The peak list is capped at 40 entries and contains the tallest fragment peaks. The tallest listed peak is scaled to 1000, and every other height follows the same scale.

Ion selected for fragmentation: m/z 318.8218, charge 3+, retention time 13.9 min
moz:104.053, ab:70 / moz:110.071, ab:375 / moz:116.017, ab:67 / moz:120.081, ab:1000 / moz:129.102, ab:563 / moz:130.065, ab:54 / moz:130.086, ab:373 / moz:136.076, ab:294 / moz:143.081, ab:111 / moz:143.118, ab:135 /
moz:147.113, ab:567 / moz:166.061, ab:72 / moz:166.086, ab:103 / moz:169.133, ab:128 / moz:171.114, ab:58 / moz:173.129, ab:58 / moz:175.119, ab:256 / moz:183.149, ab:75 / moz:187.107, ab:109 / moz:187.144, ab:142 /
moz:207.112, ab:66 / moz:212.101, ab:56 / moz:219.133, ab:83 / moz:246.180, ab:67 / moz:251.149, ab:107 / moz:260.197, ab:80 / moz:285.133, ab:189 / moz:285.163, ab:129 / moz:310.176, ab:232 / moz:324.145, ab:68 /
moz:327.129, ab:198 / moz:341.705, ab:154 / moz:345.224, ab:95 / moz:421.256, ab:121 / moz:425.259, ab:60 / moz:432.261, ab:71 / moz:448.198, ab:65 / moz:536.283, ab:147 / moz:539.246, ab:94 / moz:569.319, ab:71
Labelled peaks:
imm(H) 110.071
imm(F) 120.081
y1-H2O 129.102
y1-NH3 130.086
imm(Y) 136.076
y1 147.113
y2 260.197
b2 285.133
b3 448.198
Peptide call: FHYSC[+57.0215]LK - highly likely
Modified residues: carbamidomethylation on C5
Formula: C44H63N11O11S
Calculated monoisotopic mass: 953.4429 Da
Mass error: +0.7 ppm
Intensity explained: 52%
Backbone bonds with an ion: 4 of 6
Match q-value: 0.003
Neutral mass: 953.444 Da
Residues the ladder does not order: F1-H2, S4-C5

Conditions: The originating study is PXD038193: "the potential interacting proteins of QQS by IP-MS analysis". The sample was sourced from Arabidopsis thaliana. The proteins were cleaved with trypsin. The instrument was LTQ, and the fragmentation method was HCD.